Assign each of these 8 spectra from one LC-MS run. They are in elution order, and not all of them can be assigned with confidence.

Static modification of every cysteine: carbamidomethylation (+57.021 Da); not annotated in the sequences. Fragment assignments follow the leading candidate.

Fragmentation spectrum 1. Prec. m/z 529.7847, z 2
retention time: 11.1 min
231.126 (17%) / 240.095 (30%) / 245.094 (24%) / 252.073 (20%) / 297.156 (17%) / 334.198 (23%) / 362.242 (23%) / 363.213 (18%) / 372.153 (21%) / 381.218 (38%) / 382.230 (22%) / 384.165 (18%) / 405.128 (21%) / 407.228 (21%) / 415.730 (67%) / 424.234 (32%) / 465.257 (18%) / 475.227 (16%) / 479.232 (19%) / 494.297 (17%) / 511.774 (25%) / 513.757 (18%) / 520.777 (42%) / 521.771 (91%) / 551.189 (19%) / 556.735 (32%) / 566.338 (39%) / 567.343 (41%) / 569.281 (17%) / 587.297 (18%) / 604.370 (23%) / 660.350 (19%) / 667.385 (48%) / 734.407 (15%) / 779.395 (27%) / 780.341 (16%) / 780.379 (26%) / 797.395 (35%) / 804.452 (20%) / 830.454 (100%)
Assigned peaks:
381.22: y3 +HPK
566.34: y5 +GK
667.39: y6 +T
334.20: y6^2+
830.45: y7 +Y
415.73: y7^2+
465.26: y8^2+ +V
363.21: y3-H2O
475.23: b4-H2O
797.40: b7-H2O
520.78: parent-H2O^2+
Leading candidate: EVYTGKHPK
Estimated confidence: 99%
Monoisotopic mass: 1057.5556 Da
Precursor error: -0.8 ppm
Share of listed intensity explained: 38%
Cleavages seen: 5 of 8
From protein: Uncharacterized protein (CCNA_00585, A0A0H3C788)
Protein positions: 63-71
Organism: Caulobacter vibrioides

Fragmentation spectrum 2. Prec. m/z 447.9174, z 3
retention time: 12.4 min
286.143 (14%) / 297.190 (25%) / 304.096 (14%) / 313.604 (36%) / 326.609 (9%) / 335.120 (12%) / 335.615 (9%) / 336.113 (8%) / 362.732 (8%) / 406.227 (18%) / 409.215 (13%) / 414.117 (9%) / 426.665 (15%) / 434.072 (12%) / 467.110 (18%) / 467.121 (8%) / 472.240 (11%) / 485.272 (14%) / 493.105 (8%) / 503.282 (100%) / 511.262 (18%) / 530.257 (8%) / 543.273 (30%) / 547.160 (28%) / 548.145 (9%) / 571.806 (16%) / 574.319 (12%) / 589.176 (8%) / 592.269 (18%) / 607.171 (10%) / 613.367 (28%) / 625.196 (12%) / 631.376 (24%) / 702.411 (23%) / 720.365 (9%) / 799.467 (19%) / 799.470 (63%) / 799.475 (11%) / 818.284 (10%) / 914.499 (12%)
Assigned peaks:
406.23: y4
503.28: y5 +P
631.38: y6 +K
702.41: y7 +A
799.47: y8 +P
914.50: y9 +D
571.81: y11^2+ +EV
543.27: b5
485.27: y5-H2O
613.37: y6-H2O
297.19: int. PAK
472.24: int. KEVD
Leading candidate: AKEVDPAKPSATK
Estimated confidence: 99%
Monoisotopic mass: 1340.7300 Da
Precursor error: +0.3 ppm
Share of listed intensity explained: 44%
Cleavages seen: 7 of 12
From protein: Glutathione hydrolase proenzyme (CCNA_00103, A0A0H3C2R7)
Protein positions: 352-364
Organism: Caulobacter vibrioides

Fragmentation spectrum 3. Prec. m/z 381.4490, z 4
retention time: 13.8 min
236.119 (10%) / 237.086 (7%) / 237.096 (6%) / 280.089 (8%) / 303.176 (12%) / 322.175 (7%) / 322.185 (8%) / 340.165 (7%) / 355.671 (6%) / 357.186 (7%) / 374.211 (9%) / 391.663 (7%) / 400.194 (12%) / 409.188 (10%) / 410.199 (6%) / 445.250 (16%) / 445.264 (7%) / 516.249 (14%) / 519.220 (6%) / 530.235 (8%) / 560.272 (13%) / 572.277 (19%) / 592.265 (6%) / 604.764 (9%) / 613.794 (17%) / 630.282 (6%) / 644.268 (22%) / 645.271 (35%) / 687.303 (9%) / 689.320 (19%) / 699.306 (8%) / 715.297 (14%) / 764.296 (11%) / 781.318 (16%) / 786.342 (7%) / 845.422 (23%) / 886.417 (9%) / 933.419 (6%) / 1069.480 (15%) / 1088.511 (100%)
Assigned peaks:
303.18: y2 +QR
374.21: y3 +A
445.25: y4 +A
560.27: y5 +D
689.32: y6 +E
845.42: y7 +R
516.25: y9^2+ +AD
1088.51: y10 +G
409.19: y11^3+ +H
357.19: y3-NH3
604.76: y11-NH3^2+
322.19: int. IAH
400.19: int. GADR
Leading candidate: LIAHGADREDAAQR
Estimated confidence: 99%
Monoisotopic mass: 1521.7648 Da
Precursor error: +1.4 ppm
Share of listed intensity explained: 47%
Cleavages seen: 9 of 13
From protein: Methylcrotonyl-CoA carboxylase biotin-containing subunit (CCNA_02250, A0A0H3C9X8)
Protein positions: 393-406
Organism: Caulobacter vibrioides

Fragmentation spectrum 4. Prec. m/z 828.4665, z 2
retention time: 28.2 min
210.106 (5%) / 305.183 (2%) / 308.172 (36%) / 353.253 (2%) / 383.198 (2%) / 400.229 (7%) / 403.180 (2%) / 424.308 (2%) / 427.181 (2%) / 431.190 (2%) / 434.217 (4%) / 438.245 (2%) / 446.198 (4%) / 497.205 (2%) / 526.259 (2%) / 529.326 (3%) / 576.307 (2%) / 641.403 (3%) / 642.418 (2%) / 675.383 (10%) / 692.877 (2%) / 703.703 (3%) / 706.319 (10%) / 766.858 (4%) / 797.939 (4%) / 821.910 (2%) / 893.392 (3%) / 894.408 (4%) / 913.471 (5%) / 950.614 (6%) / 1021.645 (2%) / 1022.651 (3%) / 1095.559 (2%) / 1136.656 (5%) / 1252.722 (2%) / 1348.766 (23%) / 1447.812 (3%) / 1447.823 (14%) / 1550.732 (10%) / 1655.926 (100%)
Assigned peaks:
400.23: y4
641.40: y6 +LK
950.61: y9 +PIV
1021.65: y10 +A
1348.77: y13 +PDD
1447.82: y14 +V
308.17: b3 +AHV
706.32: b7
383.20: y4-NH3
1655.93: parent
427.18: int. VPDD
1022.65: y10 13C
Leading candidate: AHVPDDAPIVLKPGAR
Estimated confidence: 90%
Monoisotopic mass: 1654.9155 Da
Precursor error: +1.8 ppm
Share of listed intensity explained: 69%
Cleavages seen: 6 of 15
From protein: Deoxyuridine 5'-triphosphate nucleotidohydrolase (dut, B8GVZ0)
Protein positions: 38-53
Organism: Caulobacter vibrioides

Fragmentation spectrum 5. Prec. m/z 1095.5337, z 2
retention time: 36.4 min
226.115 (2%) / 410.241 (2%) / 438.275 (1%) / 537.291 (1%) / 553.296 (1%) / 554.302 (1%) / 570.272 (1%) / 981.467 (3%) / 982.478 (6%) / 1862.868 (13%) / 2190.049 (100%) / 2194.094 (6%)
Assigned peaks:
1862.87: y16
981.47: y17^2+ +V
553.30: b5
2190.05: parent
Leading candidate: IDVPQIACGVTYTTEETHR
Estimated confidence: 60%

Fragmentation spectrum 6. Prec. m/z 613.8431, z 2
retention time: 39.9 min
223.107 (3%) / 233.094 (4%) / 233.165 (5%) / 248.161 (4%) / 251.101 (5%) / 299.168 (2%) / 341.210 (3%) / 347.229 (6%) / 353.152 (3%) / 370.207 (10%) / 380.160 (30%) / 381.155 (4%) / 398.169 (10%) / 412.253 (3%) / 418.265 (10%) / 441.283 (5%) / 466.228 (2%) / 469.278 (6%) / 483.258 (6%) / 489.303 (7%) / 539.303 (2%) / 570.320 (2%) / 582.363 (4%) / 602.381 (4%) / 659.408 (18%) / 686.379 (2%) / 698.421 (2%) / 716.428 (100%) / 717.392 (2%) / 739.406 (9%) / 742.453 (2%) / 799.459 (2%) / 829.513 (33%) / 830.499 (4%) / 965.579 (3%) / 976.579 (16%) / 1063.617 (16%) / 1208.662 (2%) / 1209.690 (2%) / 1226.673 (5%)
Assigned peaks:
248.16: y2 +TK
347.23: y3 +V
418.27: y4 +A
489.30: y5 +A
602.38: y6 +L
659.41: y7 +G
716.43: y8 +G
829.51: y9 +I
976.58: y10 +F
1063.62: y11 +S
251.10: b2 +YS
398.17: b3 +F
698.42: y8-H2O
233.09: b2-H2O
380.16: b3-H2O
223.11: a2
1226.67: parent
299.17: int. GGLA
Leading candidate: YSFIGGLAAVTK
Estimated confidence: 99%
Monoisotopic mass: 1225.6707 Da
Precursor error: +0.8 ppm
Share of listed intensity explained: 76%
Cleavages seen: 10 of 11
From protein: Acyl-[acyl-carrier-protein]--UDP-N-acetylglucosamine O-acyltransferase (lpxA, B8GWR1)
Protein positions: 163-174
Organism: Caulobacter vibrioides

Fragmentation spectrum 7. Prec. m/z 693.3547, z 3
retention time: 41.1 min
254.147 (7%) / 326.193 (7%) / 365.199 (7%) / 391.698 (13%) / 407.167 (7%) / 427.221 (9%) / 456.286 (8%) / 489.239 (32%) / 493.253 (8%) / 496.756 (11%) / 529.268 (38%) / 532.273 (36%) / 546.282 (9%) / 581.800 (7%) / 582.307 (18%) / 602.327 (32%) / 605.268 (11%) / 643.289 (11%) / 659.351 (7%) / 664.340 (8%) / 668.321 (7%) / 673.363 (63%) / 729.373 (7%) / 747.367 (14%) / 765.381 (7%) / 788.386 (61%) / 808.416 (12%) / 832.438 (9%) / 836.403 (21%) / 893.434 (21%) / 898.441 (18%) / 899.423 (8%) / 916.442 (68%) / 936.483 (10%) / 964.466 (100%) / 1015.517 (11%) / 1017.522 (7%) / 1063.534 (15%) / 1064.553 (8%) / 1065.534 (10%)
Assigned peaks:
489.24: y4
602.33: y5 +L
673.36: y6 +A
788.39: y7 +D
916.44: y8 +Q
1015.52: y9 +V
836.40: b8
964.47: b9 +Q
1063.53: b10 +V
532.27: b10^2+
581.80: b11^2+ +V
898.44: y8-H2O
899.42: y8-NH3
808.42: a8
Leading candidate: APQASHMLQVVQDALAENR
Estimated confidence: 90%
Monoisotopic mass: 2077.0375 Da
Precursor error: +2.3 ppm
Share of listed intensity explained: 63%
Cleavages seen: 8 of 18
From protein: Cyclic-di-GMP phosphodiesterase, flagellum assembly factor TipF (tipF, A0A0H3C7P6)
Protein positions: 173-191
Organism: Caulobacter vibrioides

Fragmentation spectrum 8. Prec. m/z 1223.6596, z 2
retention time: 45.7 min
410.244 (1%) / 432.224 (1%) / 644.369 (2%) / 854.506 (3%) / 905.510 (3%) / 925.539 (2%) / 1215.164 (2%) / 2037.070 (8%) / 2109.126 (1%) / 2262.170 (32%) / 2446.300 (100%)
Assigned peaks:
432.22: y4
644.37: y6 +IV
854.51: y8 +PI
925.54: y9 +A
2037.07: y19
2262.17: y22 +PGA
410.24: b5
905.51: b10
2446.30: parent
Leading candidate: LAPGAPADLVLCDIDAPIIVDAAR
Estimated confidence: 90%
Monoisotopic mass: 2445.2937 Da
Precursor error: +4.5 ppm
Share of listed intensity explained: 98%
Cleavages seen: 7 of 23
From protein: Dihydroorotase (CCNA_02526, A0A0H3CAV9)
Protein positions: 376-399
Organism: Caulobacter vibrioides

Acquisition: The sample originates from Caulobacter vibrioides NA1000. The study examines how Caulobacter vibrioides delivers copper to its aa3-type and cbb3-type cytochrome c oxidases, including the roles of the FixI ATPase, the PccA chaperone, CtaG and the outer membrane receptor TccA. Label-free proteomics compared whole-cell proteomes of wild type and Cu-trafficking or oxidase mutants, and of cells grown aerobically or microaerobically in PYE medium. Conditions of this sample: strain: NA1000; material: whole cells. Protease used: trypsin. The peptides were measured on timsTOF Pro.